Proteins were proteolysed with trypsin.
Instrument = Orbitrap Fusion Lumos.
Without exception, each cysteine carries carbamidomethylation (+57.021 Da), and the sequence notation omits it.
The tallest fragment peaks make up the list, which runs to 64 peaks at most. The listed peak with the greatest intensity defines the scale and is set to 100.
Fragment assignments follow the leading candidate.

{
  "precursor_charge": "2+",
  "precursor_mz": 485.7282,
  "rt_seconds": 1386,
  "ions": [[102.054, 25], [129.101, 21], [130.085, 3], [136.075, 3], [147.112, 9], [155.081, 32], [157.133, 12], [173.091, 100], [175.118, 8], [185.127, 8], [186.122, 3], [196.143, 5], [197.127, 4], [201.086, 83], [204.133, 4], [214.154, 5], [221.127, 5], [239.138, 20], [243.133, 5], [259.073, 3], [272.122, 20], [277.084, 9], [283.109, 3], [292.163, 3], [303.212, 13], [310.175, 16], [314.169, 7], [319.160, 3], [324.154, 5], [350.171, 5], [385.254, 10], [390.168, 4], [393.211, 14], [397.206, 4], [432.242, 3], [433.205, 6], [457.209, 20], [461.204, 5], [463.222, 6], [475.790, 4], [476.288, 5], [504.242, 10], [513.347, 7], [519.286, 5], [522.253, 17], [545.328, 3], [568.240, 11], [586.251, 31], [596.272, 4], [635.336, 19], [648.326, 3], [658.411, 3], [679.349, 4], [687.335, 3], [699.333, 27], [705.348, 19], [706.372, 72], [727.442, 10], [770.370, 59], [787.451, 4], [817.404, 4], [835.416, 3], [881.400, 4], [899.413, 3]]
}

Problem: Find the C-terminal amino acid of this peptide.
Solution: Lysine, i.e. K.

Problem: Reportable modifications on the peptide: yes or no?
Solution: Yes, the peptide is modified: oxidation on M6.

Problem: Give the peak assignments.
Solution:
mz,ion
102.054,imm E
129.101,y1-H2O
130.085,y1-NH3
136.075,imm Y
147.112,y1
157.133,internal-AL-CO
173.091,a2
185.127,internal-AL
201.086,b2
243.133,internal-LE
259.073,internal-EM[Oxidation]-H2O
272.122,b3
277.084,internal-EM[Oxidation]
292.163,y2-H2O
310.175,y2
314.169,internal-EAL
350.171,y5++
390.168,internal-LEM[Oxidation]
393.211,y3-CH4SO
457.209,y3
461.204,internal-ALEM[Oxidation]
522.253,y4-CH4SO
568.240,y4-H2O
586.251,y4
635.336,y5-CH4SO
699.333,y5
706.372,y6-CH4SO
770.370,y6
835.416,y7-CH4SO
881.400,y7-H2O
899.413,y7

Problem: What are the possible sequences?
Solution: AEALEM[Oxidation]YK
Estimated confidence: 99%

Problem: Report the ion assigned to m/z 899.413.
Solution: m/z 899.413 is labelled y7, which refers to the last 7 residues (EALEMYK), charge 1+.

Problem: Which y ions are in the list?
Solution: y1, y2, y3, y4, y5, y6 and y7.